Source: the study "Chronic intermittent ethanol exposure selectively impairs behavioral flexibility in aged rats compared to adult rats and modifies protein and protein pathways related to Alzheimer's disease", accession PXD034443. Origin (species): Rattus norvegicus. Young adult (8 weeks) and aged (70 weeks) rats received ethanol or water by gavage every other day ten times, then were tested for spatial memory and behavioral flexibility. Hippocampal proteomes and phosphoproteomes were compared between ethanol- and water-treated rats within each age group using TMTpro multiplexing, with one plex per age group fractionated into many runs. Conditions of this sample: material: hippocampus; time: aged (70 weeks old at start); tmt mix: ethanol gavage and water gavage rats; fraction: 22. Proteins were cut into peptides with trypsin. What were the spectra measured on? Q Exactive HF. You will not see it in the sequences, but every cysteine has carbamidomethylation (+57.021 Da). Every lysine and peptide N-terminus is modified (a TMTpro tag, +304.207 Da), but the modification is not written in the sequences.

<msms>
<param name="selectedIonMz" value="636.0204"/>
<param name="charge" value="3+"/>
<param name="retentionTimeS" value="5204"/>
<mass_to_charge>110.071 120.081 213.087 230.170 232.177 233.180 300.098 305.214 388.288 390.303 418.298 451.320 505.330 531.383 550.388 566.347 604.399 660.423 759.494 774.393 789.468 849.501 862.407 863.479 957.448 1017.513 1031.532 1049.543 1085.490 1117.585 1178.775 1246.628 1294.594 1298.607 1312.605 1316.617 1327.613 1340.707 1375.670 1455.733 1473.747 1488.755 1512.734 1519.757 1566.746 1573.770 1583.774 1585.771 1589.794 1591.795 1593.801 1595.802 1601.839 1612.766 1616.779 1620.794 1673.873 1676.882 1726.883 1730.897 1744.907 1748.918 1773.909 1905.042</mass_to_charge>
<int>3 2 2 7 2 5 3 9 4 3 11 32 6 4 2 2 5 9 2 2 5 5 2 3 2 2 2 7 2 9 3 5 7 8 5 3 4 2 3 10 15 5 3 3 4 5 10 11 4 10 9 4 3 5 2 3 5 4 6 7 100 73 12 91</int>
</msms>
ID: LIEEVMIGEDK with a sodium ion in place of a proton (+21.982 Da); the site is not settled [0.90]
Source protein: T-complex protein 1 subunit beta (Cct2, Q5XIM9); Protein's organism: Rattus norvegicus; Observed mass: 1905.039 Da
Labelled peaks: 451.320: y1 | 566.347: y2 | 774.393: y4 | 1117.585: y7 | 1246.628: y8 | 1375.670: y9 | 1488.755: y10 | 418.298: b1 | 531.383: b2 | 660.423: b3 | 789.468: b4 | 1340.707: b9 | 1455.733: b10 | 390.303: a1 | 305.214: intact tag